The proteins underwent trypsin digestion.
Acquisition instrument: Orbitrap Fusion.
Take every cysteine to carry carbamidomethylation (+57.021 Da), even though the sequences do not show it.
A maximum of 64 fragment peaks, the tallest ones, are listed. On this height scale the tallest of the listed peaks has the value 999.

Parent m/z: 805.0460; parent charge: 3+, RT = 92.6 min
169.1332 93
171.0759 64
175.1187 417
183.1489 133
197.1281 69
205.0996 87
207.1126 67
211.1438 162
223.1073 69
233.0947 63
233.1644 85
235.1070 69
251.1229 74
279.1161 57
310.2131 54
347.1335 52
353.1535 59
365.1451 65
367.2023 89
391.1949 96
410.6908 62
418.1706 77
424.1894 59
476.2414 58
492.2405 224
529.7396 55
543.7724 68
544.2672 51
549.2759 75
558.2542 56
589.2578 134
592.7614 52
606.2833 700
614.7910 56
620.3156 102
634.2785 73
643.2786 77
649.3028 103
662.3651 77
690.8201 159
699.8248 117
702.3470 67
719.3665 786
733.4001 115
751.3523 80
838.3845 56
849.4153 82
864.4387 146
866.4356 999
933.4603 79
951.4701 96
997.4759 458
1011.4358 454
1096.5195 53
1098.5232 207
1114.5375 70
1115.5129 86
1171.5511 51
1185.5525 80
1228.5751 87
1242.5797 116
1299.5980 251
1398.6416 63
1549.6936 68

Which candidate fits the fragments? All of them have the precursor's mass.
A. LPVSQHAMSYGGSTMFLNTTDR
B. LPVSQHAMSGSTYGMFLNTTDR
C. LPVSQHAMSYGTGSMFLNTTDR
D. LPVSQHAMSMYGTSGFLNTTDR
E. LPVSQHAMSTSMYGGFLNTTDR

Option: A; peptide: LPVSQHAMSYGGSTMFLNTTDR. Ion matches (b and y): 24 for A, 16 for B, 20 for C, 15 for D and 15 for E.

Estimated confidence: 99%
Marked peaks: y1 175.1187, y3 391.1949, y4 492.2405, y5 606.2833, y6 719.3665, y7 866.4356, y8 997.4759, y9 1098.5232, y10 1185.5525, y11 1242.5797, y12 1299.5980, y14 1549.6936, b2 211.1438, b3 310.2131, b6 662.3651, b7 733.4001, b7^2+ 367.2023, b8 864.4387, b9 951.4701, b9^2+ 476.2414, b10 1114.5375, b11 1171.5511, b12 1228.5751, b12^2+ 614.7910, y5-NH3 589.2578, y6-NH3 702.3470, y7-NH3 849.4153, b9-H2O 933.4603, b10-H2O 1096.5195, b13-H2O^2+ 649.3028, b14-H2O 1398.6416, b14-H2O^2+ 699.8248, a2 183.1489, internal PV-CO 169.1332, internal PV 197.1281, internal TM-CO 205.0996, internal TM 233.0947, internal MF-CO 251.1229, internal MF 279.1161, internal SQH 353.1535, internal SYGG 365.1451, internal PVSQH 549.2759, internal PVSQHA 620.3156